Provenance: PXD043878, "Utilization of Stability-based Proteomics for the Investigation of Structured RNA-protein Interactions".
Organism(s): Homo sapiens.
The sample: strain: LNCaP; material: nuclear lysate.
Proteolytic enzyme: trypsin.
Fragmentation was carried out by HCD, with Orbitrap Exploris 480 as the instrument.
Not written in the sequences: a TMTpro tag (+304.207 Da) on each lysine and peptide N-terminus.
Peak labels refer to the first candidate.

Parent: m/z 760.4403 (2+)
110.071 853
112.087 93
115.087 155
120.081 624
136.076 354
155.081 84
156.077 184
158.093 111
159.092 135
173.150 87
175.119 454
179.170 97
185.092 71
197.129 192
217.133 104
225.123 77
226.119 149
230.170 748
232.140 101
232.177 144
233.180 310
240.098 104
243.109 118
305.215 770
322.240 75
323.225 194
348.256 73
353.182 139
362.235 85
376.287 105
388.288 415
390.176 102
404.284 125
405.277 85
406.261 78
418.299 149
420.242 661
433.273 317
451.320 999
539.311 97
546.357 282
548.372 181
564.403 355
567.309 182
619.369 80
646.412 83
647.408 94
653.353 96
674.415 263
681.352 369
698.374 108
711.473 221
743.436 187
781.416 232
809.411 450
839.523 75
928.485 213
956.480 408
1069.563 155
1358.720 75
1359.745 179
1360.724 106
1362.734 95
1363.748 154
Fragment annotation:
- 451.320: y1
- 564.403: y2
- 711.473: y3
- 839.523: y4
- 420.242: b1
- 567.309: b2
- 681.352: b3
- 809.411: b4
- 956.480: b5
- 1069.563: b6
- 539.311: a2
- 653.353: a3
- 781.416: a4
- 928.485: a5
- 390.176: int. FNQ
- 120.081: Imm-F
- 305.215: whole tag
Peptide: DFNQFIK
Confidence: 99%
Calculated monoisotopic mass: 1518.8692 Da
Precursor mass error: -2.0 ppm
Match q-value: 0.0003
Precursor neutral mass: 1518.866 Da